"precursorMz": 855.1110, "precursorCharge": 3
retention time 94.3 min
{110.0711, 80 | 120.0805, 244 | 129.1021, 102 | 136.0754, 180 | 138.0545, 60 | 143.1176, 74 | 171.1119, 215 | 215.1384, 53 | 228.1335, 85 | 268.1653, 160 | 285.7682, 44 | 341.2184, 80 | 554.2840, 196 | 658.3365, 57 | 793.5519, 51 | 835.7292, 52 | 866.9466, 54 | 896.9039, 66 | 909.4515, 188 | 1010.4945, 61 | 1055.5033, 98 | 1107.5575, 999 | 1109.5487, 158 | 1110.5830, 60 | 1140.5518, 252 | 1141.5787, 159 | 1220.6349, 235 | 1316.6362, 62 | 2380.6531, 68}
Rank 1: LGLGLENFTNHFIPTLC[Carbamidomethyl]SNFLR - 90%
PTMs: carbamidomethylation on C17
Precursor mass error: +2.3 ppm
Matched intensity: 68%
Cleavages seen: 8 of 21
Protein match: X-linked retinitis pigmentosa GTPase regulator (RPGR, Q92834)
Residues: 327-348
Protein's organism: Homo sapiens
Neutral mass: 2562.311 Da
Fragment matches: 110.0711 (immonium H), 120.0805 (immonium F), 143.1176 (a2), 171.1119 (b2), 215.1384 (int(TL)), 228.1335 (int(GLG)), 341.2184 (b4), 554.2840 (y9++), 909.4515 (y7), 1010.4945 (y8), 1055.5033 (y17++), 1107.5575 (y9), 1140.5518 (y19++), 1220.6349 (y10)

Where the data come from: This sample is of Homo sapiens origin. Sample details: extract: diGly (K-epsilon-GG) ubiquitin remnant enrichment; method: triplex SILAC (light/medium/heavy), basic reversed-phase fractionation, Q Exactive; silac mix: light lenalidomide 1 uM, medium lenalidomide 0.1 uM, heavy DMSO; fraction: 6. The peptides come from proteins digested with trypsin. Fragmentation used: HCD.